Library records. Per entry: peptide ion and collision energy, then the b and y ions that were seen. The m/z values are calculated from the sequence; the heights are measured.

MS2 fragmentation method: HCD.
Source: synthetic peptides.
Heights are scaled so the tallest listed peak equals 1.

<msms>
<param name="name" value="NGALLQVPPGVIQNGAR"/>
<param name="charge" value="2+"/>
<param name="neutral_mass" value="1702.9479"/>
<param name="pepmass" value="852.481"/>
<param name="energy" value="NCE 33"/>
<mzs>172.072 175.119 243.109 356.193 469.277 504.783 597.336 658.363 696.404 814.453 911.506 1008.559 1107.627 1235.686 1348.770</mzs>
<intensities>0.04 0.05 0.22 0.13 0.04 0.06 0.02 0.01 0.02 0.02 0.06 1.00 0.13 0.08 0.04</intensities>
<ion>"b2" "y1" "b3" "b4" "b5" "y10++" "b6" "y6" "b7" "y8" "y9" "y10" "y11" "y12" "y13"</ion>
</msms>

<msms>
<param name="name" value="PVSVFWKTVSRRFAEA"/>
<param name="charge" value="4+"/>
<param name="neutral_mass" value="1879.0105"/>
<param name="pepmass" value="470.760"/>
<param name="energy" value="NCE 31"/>
<mzs>197.128 284.160 383.229 388.888 450.914 468.257 499.937 518.780 530.297 532.960 561.970 582.828 594.993 675.867 749.405 798.936 842.452</mzs>
<intensities>0.15 0.12 0.18 0.02 0.07 0.08 0.29 0.85 0.09 0.15 0.72 0.92 0.43 0.76 1.00 0.24 0.35</intensities>
<ion>"b2" "b3" "b4" "y10+++" "y11+++" "y8++" "y12+++" "y9++" "b5" "y13+++" "y14+++" "y10++" "y15+++" "y11++" "y6" "y13++" "y14++"</ion>
</msms>

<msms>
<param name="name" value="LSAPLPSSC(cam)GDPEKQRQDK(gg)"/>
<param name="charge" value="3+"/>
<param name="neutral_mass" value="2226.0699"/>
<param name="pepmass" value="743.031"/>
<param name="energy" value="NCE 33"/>
<mzs>201.123 261.156 369.213 376.183 571.799 660.342 737.839 781.355 788.401 824.871 873.397 916.496 929.939 970.466 978.466 1013.984 1057.500 1142.591 1314.640 1745.787</mzs>
<intensities>0.04 0.04 0.02 0.01 0.07 0.03 0.02 0.07 0.04 0.08 1.00 0.04 0.10 0.01 0.16 0.02 0.03 0.26 0.02 0.02</intensities>
<ion>"b2" "y1" "b4" "y2" "y8++" "y4" "y11++" "y12++" "y5" "y13++" "y14++" "y6" "y15++" "b10" "y16++" "y17++" "y18++" "y8" "y10" "y14"</ion>
</msms>

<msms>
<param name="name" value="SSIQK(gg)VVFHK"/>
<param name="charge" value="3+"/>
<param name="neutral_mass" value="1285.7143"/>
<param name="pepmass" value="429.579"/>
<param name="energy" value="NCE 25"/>
<mzs>147.113 175.071 265.658 284.172 288.155 315.192 329.680 379.214 416.214 431.240 436.261 500.290 530.309 556.832 600.348 629.377 658.352 757.420 871.515 999.573</mzs>
<intensities>0.10 0.30 0.03 0.14 0.03 0.02 0.03 0.02 0.06 0.30 0.24 0.40 0.46 1.00 0.50 0.25 0.11 0.08 0.16 0.04</intensities>
<ion>"y1" "b2" "y4++" "y2" "b3" "y5++" "b5++" "b6++" "b4" "y3" "y6++" "y7++" "y4" "y8++" "y9++" "y5" "b5" "b6" "y6" "y7"</ion>
</msms>

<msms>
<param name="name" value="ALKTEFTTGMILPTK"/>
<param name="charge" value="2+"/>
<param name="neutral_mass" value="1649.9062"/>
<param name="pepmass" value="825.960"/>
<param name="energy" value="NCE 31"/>
<mzs>147.113 185.128 248.160 313.223 345.213 414.271 458.297 543.314 571.381 690.382 702.422 733.900 759.443 790.442 791.430 860.491 892.477 949.499 961.539 1080.539 1108.607 1193.623 1237.650 1306.708 1338.697 1466.792</mzs>
<intensities>0.14 0.09 0.11 0.09 1.00 0.19 0.29 0.12 0.06 0.09 0.04 0.45 0.13 0.05 0.04 0.14 0.02 0.04 0.23 0.09 0.28 0.11 0.25 0.13 0.44 0.06</intensities>
<ion>"y1" "b2" "y2" "b3" "y3" "b4" "y4" "b5" "y5" "b6" "y6" "y13++" "y7" "y14++" "b7" "y8" "b8" "b9" "y9" "b10" "y10" "b11" "y11" "b12" "y12" "y13"</ion>
</msms>

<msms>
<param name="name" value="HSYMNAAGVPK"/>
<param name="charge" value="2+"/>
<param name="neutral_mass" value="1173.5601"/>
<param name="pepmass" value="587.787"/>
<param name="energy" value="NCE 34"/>
<mzs>147.113 225.098 244.166 317.126 352.645 388.162 633.245 704.282 775.319 787.413 832.341 931.409 950.476 1037.508</mzs>
<intensities>0.26 0.26 1.00 0.02 0.05 0.10 0.05 0.12 0.06 0.09 0.37 0.17 0.10 0.09</intensities>
<ion>"y1" "b2" "y2" "b5++" "b6++" "b3" "b5" "b6" "b7" "y8" "b8" "b9" "y9" "y10"</ion>
</msms>

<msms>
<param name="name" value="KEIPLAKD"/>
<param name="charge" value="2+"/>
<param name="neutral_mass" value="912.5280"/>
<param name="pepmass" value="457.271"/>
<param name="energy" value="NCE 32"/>
<mzs>134.045 258.145 262.140 272.160 333.177 371.229 446.261 468.282 543.314 581.366 652.403 656.398 785.440</mzs>
<intensities>0.04 0.10 0.42 0.04 0.30 0.34 0.06 0.10 1.00 0.14 0.28 0.32 0.14</intensities>
<ion>"y1" "b2" "y2" "y5++" "y3" "b3" "y4" "b4" "y5" "b5" "b6" "y6" "y7"</ion>
</msms>

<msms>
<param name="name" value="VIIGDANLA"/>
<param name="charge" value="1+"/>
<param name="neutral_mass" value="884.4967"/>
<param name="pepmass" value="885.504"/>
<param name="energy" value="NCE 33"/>
<mzs>203.139 213.160 317.182 326.244 383.265 498.292 569.329 673.352 683.372 796.456</mzs>
<intensities>0.08 1.00 0.07 0.16 0.10 0.26 0.36 0.22 0.47 0.34</intensities>
<ion>"y2" "b2" "y3" "b3" "b4" "b5" "b6" "y7" "b7" "b8"</ion>
</msms>

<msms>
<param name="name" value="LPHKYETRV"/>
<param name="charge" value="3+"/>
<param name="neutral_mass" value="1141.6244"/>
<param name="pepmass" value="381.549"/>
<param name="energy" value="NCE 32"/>
<mzs>211.144 274.187 375.235 398.222 466.751 504.278 515.277 667.341 795.436 932.495</mzs>
<intensities>0.04 0.03 0.43 0.14 0.96 0.22 0.24 0.95 1.00 0.13</intensities>
<ion>"b2" "y2" "y3" "y6++" "y7++" "y4" "y8++" "y5" "y6" "y7"</ion>
</msms>

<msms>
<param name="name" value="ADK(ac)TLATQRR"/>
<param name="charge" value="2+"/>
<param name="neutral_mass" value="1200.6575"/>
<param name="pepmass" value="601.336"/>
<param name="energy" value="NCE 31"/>
<mzs>175.119 357.177 423.251 458.225 508.304 560.326 565.817 571.309 631.363 744.448 845.495 1027.553</mzs>
<intensities>0.10 0.08 0.02 0.05 1.00 0.02 0.04 0.03 0.03 0.02 0.02 0.06</intensities>
<ion>"y1" "b3" "y7++" "b4" "y8++" "y4" "y9++" "b5" "y5" "y6" "y7" "b9"</ion>
</msms>

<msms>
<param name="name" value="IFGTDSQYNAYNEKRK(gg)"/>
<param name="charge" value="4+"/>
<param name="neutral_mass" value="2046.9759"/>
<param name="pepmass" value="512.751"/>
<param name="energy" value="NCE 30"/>
<mzs>261.160 318.181 394.722 417.257 419.229 433.886 476.254 511.773 534.256 545.352 568.794 621.288 650.326 674.394 714.355 749.346 757.871 788.437 815.384 816.370 865.908 894.421 912.410 951.501 1022.538 1136.581</mzs>
<intensities>0.23 0.04 0.07 0.05 0.04 0.02 0.26 0.47 0.17 0.08 1.00 0.05 0.99 0.07 0.08 0.13 0.12 0.18 0.12 0.05 0.04 0.05 0.01 0.12 0.05 0.03</intensities>
<ion>"b2" "b3" "y5++" "y2" "b4" "y9+++" "y6++" "y7++" "b5" "y3" "y8++" "b6" "y9++" "y4" "y10++" "b7" "y11++" "y5" "y12++" "b14++" "y13++" "y14++" "b8" "y6" "y7" "y8"</ion>
</msms>

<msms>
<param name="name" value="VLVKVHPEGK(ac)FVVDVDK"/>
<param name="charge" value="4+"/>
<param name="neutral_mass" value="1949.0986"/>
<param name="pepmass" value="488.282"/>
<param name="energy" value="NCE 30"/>
<mzs>147.113 213.160 262.140 288.155 312.228 361.208 377.229 451.777 459.275 476.235 480.287 539.392 565.340 575.304 638.874 674.372 676.450 688.408 821.440 902.546 1129.673 1276.741</mzs>
<intensities>0.14 0.27 0.32 0.06 0.04 0.24 0.06 0.03 0.05 0.59 0.02 0.03 1.00 0.94 0.50 0.14 0.12 0.07 0.03 0.02 0.03 0.02</intensities>
<ion>"y1" "b2" "y2" "y5++" "b3" "y3" "b10+++" "b8++" "b12+++" "y4" "b9++" "b5" "b10++" "y5" "b11++" "y6" "b6" "b12++" "y7" "b8" "b10" "b11"</ion>
</msms>

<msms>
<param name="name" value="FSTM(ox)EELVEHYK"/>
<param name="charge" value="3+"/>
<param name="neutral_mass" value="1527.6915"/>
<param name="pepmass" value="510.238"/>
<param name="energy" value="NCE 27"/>
<mzs>147.113 224.121 235.108 288.642 310.176 338.177 394.719 447.235 459.240 523.761 576.278 597.279 610.269 612.233 647.803 675.346 691.319 741.276 788.430 854.360 917.473 1046.515 1193.551</mzs>
<intensities>0.09 0.02 0.29 0.02 0.16 0.14 0.09 0.16 0.02 0.06 0.42 0.28 0.02 0.08 0.85 0.47 1.00 0.16 0.25 0.06 0.09 0.15 0.02</intensities>
<ion>"y1" "y3++" "b2" "y4++" "y2" "y5++" "y6++" "y3" "y7++" "y8++" "y4" "y9++" "b10++" "b5" "y10++" "y5" "y11++" "b6" "y6" "b7" "y7" "y8" "y9"</ion>
</msms>